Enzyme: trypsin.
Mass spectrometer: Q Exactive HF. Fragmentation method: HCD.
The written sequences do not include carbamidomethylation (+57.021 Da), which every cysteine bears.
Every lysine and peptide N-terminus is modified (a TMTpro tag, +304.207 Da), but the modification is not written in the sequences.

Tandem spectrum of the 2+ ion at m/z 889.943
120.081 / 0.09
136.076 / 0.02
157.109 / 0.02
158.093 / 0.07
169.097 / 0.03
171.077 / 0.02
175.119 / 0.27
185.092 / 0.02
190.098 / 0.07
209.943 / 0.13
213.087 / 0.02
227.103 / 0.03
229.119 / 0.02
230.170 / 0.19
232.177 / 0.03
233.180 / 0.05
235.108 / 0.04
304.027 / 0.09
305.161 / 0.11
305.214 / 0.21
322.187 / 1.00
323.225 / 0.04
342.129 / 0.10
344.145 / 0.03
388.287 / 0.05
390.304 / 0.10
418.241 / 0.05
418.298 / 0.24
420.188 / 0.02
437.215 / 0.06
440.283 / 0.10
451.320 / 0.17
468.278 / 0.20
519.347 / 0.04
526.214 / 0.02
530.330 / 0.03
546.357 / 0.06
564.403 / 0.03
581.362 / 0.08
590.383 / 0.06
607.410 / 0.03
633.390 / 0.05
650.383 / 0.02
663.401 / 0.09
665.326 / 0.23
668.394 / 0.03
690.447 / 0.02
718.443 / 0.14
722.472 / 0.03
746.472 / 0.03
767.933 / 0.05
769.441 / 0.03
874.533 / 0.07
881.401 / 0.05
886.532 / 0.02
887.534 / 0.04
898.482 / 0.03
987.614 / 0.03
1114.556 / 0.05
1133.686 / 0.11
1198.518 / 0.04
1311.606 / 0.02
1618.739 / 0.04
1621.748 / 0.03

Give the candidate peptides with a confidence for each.
YLSTETDVEDFR (very high)

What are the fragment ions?
175.119: y1
322.187: y2
437.215: y3
665.326: y5
881.401: y7
1198.518: y10
1311.606: y11
468.278: b1
581.362: b2
668.394: b3
769.441: b4
898.482: b5
1114.556: b7
157.109: y1-H2O
158.093: y1-NH3
305.161: y2-NH3
420.188: y3-NH3
650.383: b3-H2O
440.283: a1
229.119: internal-VE
344.145: internal-DVE
120.081: Imm-F
136.076: Imm-Y
305.214: intact tag

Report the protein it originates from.
Choline dehydrogenase, mitochondrial (Chdh, Q6UPE0), residues 457 to 468 (shared; other genes: 1).

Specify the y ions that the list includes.
y1, y2, y3, y5, y7, y10 and y11.

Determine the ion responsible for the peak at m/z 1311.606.
The ion y11 accounts for m/z 1311.606: the last 11 residues (LSTETDVEDFR), charge 1+.